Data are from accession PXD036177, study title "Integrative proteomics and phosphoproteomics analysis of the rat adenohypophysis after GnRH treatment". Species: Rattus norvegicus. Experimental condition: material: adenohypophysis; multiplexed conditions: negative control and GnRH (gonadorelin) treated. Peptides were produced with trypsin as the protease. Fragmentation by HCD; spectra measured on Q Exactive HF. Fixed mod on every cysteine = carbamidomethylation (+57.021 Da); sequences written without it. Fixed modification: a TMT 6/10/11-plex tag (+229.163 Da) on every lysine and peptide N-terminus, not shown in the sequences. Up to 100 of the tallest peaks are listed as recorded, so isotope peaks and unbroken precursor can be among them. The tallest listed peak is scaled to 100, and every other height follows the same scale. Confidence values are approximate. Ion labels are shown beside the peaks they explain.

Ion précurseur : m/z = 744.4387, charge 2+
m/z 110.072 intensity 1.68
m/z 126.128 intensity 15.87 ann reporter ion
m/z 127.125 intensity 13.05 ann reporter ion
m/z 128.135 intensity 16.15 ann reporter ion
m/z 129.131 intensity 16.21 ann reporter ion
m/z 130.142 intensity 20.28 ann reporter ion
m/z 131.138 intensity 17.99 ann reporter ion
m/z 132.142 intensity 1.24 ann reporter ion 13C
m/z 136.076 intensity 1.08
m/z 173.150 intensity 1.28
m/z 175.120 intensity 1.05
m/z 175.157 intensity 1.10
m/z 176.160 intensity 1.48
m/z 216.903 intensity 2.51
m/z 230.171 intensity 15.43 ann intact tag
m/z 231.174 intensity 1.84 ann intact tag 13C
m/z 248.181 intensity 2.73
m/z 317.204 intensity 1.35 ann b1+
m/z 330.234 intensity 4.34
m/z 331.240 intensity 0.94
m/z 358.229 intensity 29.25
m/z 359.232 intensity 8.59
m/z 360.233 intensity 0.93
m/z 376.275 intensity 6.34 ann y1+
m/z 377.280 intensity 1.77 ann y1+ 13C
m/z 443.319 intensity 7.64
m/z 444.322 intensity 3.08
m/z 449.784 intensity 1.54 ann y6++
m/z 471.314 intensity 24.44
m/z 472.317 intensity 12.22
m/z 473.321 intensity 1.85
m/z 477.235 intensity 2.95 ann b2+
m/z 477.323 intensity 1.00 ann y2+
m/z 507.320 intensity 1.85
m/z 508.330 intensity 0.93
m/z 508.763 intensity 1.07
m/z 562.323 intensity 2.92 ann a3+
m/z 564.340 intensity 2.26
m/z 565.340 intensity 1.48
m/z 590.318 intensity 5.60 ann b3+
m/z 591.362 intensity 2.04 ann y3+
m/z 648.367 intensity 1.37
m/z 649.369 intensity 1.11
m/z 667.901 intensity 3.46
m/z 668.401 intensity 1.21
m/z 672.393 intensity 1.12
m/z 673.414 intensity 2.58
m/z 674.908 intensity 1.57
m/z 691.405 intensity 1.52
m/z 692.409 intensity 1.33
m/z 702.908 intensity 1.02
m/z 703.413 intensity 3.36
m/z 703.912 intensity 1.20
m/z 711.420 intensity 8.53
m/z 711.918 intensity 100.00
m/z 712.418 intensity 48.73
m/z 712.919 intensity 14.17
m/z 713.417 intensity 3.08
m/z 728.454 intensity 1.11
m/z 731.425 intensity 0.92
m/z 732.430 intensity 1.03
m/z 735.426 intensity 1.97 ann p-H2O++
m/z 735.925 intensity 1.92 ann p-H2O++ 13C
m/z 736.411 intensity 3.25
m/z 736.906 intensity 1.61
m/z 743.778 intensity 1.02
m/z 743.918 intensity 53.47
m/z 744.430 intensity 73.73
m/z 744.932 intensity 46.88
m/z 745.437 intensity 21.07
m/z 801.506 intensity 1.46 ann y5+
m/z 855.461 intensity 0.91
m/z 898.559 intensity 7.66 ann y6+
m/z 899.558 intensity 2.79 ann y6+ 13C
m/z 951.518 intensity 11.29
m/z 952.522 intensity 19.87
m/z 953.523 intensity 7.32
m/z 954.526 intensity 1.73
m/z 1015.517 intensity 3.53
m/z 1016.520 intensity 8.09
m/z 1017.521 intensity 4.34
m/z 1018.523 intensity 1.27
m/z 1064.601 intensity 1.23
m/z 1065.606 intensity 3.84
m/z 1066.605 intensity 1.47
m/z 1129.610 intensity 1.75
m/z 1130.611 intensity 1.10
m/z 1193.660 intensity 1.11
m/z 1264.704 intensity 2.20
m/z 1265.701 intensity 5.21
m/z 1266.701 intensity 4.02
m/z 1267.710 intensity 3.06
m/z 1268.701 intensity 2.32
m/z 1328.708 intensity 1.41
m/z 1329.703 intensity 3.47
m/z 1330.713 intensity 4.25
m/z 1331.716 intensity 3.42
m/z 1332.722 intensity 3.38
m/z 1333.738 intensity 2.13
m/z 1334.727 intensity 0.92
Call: SCLPPLNTK
Match probability: 90%
Also possible: none found
Modified residues: only the fixed ones
Theoretical neutral mass: 1486.8583 Da
Precursor error: +3.0 ppm
Intensity explained: 21%
Backbone bonds with an ion: 7 of 8
Source protein: Laminin subunit alpha 3 (Lama3, A0A1B0GWM3)
Species: Rattus norvegicus
Observed mass: 1486.863 Da
Order not fixed by the main ion series: P5-L6